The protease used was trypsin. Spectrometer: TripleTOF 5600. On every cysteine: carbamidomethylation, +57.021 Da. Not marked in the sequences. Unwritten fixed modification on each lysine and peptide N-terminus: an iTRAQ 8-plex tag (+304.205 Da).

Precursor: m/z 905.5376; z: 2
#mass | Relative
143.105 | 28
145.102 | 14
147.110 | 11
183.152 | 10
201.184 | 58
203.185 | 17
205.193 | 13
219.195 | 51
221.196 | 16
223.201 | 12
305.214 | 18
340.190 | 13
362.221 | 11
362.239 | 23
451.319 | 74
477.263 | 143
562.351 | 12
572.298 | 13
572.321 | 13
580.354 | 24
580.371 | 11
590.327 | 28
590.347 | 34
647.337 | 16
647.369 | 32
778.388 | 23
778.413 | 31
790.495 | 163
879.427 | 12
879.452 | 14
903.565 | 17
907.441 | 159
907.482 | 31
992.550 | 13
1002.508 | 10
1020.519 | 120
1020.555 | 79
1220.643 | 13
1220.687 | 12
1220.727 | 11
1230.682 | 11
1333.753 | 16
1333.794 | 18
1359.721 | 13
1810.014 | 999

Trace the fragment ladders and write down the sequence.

The precursor appears at m/z 905.5376 with charge 2+; its neutral mass is 1809.061 Da.

y series from the C-terminal end, starting value H2O + H+ (19.018):
y1 451.319: +432.301 = K(+304.21)
y2 580.354: +129.035 = E
y4 790.495: +210.141 = a gap that may be L/I + P (this step gives no order)
y5 903.565: +113.070 = L/I
y? 1220.687: +317.122 = a gap that may be M + W (this step gives no order)
y? 1333.753: +113.066 = L/I
What is left from the last y ion to MH+: 476.31 = an unresolved gap

b series, N-terminal residue first, counted from a proton (1.007):
b1 362.239: +361.232 = G with the terminal +304.21
b2 477.263: +115.024 = D
b3 590.347: +113.084 = L/I
b4 647.369: +57.022 = G
b5 778.413: +131.044 = M
b6 907.441: +129.028 = E
b7 1020.519: +113.078 = L/I

Combined: GDLGMEL{210.141}EK. These steps give only the mass of each gap. L = Leu or Ile.

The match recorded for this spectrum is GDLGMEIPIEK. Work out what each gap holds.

210.141 = PI (calculated 210.137)
The whole peptide comes to 1809.017 Da, against 1809.061 measured.

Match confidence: very high
Peak assignments:
790.495  y4
907.441  b6
477.263  b2
1020.519  b7
451.319  y1
590.347  b3
647.369  b4
778.413  b5
580.354  y2
362.239  b1
305.214  intact tag
903.565  y5
1333.753  y9
879.452  a6
1359.721  b10
562.351  a3
1220.687  y8
1230.682  b9
1002.508  b7-H2O